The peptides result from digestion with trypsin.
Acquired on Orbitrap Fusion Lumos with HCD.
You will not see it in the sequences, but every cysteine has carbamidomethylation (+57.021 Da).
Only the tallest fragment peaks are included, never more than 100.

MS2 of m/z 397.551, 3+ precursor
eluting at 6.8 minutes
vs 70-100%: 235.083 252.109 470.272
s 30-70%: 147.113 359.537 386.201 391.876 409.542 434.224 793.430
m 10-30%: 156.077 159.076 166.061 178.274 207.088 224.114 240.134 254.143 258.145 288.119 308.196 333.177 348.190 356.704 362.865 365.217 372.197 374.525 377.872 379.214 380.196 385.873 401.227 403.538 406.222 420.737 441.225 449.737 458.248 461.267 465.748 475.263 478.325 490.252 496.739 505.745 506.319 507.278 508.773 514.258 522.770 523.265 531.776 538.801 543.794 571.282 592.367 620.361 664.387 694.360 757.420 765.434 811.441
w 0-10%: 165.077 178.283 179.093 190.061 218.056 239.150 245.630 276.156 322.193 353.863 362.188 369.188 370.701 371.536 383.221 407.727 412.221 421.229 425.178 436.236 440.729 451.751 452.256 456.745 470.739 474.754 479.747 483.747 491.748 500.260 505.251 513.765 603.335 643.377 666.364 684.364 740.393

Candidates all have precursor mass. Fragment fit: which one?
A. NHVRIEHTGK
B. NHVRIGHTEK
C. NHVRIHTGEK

C, namely NHVRIHTGEK.

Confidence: 99%
What each peak is:
ion	m/z
y1 +K	147.113
y2 +E	276.156
y3 +G	333.177
y4 +T	434.224
y5 +H	571.282
y6 +I	684.364
y7++ +R	420.737
y8++ +V	470.272
y9++ +H	538.801
y9+++	359.537
b2 +NH	252.109
b4 +VR	507.278
b4++	254.143
b5 +I	620.361
b6 +H	757.420
b6++	379.214
b8++ +TG	458.248
b9++ +E	522.770
y2-H2O	258.145
y7-NH3++	412.221
y8-H2O++	461.267
b2-NH3	235.083
b4-NH3	490.252
b4-NH3++	245.630
b5-NH3	603.335
b6-NH3	740.393
b6-NH3++	370.701
b7-NH3++	421.229
b8-NH3++	449.737
b9-H2O++	513.765
b9-NH3++	514.258
a2	224.114
a5	592.367
prec-NH3+++	391.876
int TG	159.076
int TGE	288.119
int HTGE	425.178
int HVRI	506.319